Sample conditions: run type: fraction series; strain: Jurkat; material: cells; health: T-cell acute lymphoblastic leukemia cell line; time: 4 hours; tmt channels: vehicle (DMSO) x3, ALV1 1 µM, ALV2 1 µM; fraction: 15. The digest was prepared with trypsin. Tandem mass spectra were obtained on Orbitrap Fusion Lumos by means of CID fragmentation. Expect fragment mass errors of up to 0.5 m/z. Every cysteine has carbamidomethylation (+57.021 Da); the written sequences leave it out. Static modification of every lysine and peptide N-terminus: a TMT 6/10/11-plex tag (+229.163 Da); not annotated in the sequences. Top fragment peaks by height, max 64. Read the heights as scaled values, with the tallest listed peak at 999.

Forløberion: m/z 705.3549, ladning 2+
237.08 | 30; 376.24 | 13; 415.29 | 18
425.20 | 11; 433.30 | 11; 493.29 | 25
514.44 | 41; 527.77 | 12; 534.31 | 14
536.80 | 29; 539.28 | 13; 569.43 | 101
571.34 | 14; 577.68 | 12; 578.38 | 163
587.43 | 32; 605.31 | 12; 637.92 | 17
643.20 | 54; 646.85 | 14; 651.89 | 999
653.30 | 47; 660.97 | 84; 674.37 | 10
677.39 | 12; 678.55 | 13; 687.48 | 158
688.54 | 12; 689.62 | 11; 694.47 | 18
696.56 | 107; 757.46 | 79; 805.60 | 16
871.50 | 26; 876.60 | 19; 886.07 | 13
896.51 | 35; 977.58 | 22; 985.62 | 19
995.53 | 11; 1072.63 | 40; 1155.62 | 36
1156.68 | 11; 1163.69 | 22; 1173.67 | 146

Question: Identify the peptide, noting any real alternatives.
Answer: ANVGWNNSTFA (99%)

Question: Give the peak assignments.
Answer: 1173.67: b9 | 696.56: parent-18^2 | 757.46: b5 | 653.30: y6 | 514.44: b3 | 1072.63: b8 | 1155.62: b9-18 | 896.51: y8 | 237.08: y2 | 871.50: b6 | 977.58: y9-18

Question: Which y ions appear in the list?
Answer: y2, y6 and y8.

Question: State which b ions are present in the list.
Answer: b3, b5, b6, b8 and b9.